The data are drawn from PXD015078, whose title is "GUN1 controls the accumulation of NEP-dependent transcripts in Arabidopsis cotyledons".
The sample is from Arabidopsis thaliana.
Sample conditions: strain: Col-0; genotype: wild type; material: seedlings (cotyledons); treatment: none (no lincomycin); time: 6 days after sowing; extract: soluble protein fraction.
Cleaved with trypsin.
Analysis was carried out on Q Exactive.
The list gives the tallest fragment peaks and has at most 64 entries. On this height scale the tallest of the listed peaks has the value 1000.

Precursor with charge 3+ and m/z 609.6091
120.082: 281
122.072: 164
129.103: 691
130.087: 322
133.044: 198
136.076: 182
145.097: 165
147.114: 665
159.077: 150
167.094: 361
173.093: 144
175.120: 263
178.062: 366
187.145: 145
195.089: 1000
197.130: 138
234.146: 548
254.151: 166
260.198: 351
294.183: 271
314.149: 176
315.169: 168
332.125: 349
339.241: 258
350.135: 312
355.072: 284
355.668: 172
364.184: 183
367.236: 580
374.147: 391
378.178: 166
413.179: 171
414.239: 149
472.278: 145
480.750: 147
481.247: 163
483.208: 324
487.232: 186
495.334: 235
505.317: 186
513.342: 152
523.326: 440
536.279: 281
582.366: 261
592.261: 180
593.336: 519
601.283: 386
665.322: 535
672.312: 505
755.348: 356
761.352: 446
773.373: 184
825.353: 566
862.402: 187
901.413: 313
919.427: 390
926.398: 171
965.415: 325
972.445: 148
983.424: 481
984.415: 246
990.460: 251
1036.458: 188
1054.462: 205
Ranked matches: unassigned